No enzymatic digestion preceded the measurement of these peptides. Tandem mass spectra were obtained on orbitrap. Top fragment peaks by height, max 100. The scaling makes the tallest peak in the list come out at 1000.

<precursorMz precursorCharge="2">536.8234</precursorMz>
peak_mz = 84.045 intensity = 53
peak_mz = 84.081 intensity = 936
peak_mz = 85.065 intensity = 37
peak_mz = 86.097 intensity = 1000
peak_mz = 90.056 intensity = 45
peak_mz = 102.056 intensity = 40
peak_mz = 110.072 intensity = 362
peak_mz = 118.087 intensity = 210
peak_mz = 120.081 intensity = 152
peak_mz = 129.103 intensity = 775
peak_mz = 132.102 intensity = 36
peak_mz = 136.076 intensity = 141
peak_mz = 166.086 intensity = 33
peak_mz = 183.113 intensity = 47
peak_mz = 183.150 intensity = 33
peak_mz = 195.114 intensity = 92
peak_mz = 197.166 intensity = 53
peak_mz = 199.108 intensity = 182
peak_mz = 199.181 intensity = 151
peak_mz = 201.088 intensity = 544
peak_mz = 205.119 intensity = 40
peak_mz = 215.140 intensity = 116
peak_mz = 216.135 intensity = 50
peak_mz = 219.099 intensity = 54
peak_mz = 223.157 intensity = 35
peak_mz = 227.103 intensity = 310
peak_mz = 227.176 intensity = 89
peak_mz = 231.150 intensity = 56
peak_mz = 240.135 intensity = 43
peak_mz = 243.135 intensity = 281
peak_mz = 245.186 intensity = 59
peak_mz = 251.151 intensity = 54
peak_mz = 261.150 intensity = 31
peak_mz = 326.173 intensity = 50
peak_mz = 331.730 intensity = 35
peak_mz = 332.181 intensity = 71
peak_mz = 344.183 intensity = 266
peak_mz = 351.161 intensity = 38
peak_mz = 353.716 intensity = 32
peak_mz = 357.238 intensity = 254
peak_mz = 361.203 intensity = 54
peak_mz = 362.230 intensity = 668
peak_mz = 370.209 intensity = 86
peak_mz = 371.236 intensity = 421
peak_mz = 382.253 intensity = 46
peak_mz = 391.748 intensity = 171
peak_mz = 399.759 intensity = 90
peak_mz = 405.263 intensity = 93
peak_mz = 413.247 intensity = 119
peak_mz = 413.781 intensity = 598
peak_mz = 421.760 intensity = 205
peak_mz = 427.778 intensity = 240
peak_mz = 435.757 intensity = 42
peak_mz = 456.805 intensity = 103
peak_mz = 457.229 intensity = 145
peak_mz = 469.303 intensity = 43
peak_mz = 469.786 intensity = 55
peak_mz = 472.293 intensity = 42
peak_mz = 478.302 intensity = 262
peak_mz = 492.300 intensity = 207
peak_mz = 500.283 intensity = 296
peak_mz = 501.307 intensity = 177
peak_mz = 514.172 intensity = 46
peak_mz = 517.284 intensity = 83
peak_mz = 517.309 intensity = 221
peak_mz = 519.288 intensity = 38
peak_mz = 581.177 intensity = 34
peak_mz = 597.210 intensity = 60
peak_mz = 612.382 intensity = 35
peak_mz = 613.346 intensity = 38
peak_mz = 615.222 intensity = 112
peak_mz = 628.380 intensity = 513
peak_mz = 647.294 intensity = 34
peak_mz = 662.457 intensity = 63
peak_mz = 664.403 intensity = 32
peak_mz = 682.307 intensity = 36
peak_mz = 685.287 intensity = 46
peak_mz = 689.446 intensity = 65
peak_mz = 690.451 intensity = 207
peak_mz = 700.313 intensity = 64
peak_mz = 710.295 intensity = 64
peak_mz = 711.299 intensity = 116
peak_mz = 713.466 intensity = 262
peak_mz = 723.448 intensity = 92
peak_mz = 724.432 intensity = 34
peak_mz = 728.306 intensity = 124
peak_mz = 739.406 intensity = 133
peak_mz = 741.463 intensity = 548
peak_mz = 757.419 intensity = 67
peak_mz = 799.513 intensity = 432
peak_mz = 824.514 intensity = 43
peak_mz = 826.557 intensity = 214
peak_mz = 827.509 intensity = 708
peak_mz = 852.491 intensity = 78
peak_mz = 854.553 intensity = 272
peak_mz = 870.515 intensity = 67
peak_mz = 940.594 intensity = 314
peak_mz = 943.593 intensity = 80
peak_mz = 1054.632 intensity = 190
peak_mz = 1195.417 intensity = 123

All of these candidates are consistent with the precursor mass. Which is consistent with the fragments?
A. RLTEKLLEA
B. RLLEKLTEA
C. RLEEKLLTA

A - RLTEKLLEA.

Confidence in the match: high, 99%
Fragment ions:
mz,ion
90.056,y_1
219.099,y_2
332.181,y_3
371.236,b_3
500.283,b_4
628.380,b_5
741.463,b_6
854.553,b_7
427.778,b_7²⁺
492.300,b_8²⁺
201.088,y_2-H2O
723.448,b_6-H2O
724.432,b_6-NH3
362.230,b_6-H2O²⁺
713.466,a_6
826.557,a_7
326.173,int LTE-H2O
344.183,int LTE
84.045,E-H2O immonium
84.081,K-NH3 immonium
86.097,L/I immonium
102.056,E immonium